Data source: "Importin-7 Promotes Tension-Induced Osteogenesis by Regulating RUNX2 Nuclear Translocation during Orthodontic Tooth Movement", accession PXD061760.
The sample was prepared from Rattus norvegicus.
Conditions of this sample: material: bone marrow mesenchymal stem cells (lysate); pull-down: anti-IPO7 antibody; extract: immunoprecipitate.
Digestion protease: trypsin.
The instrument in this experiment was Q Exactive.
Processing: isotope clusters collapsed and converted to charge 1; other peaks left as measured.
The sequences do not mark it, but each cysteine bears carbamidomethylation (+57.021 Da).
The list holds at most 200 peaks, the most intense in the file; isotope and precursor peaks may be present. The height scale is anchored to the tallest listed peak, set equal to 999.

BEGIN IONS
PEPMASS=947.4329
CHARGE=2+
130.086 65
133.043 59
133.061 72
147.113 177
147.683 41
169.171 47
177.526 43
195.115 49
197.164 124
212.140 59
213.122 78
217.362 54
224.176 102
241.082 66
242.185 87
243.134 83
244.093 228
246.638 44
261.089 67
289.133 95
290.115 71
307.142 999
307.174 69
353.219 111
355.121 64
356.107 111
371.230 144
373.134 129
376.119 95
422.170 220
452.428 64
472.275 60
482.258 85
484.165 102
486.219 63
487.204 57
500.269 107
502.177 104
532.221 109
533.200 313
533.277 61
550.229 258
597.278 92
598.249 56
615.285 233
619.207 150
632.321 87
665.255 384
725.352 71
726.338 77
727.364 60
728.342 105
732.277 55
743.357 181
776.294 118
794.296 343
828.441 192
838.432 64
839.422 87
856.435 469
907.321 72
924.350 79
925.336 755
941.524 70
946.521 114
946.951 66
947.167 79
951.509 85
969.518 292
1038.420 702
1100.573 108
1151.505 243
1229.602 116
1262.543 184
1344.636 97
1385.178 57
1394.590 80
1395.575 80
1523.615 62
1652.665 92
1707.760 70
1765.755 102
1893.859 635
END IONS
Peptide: KLEEDQIIMEDQN[+0.9840]CK
Estimated probability: 99%
Formula: C77H128N20O31S2
Calculated mass: 1892.8496 Da
Explained intensity: 79%
Bonds covered: 13 of 14
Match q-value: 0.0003
From protein: Myosin-9 (Myh9, Q62812)
Protein positions: 975-989
Species: Rattus norvegicus
Order not shown by the fragments: D5-Q6
Peak annotations: 130.09 y1-NH3, 133.04 imm C(cam), 147.11 y1, 224.18 b2-H2O, 242.19 b2, 243.13 internal LE, 244.09 internal DQ, 261.09 internal ME, 289.13 y2-H2O, 290.12 y2-NH3, 307.14 y2, 353.22 b3-H2O, 355.12 internal EDQ-H2O, 371.23 b3, 373.13 internal EDQ, 376.12 internal MED, 422.17 y3, 472.28 a4, 482.26 b4-H2O, 486.22 internal EDQI, 487.20 internal LEED, 500.27 b4, 502.18 internal EEDQ, 532.22 y4-H2O, 533.20 y4-NH3, 550.23 y4, 665.26 y5, 725.35 b6-H2O, 728.34 b12-NH3++, 743.36 b6, 776.29 y6-H2O, 794.30 y6, 828.44 a7, 838.43 b7-H2O, 856.44 b7, 907.32 y7-H2O, 925.34 y7, 941.52 a8, 951.51 b8-H2O, 969.52 b8, 1038.42 y8, 1100.57 b9, 1151.51 y9, 1229.60 b10, 1262.54 y10-NH3, 1344.64 b11, 1394.59 y11, 1652.67 y13, 1765.76 y14, 1893.86 parent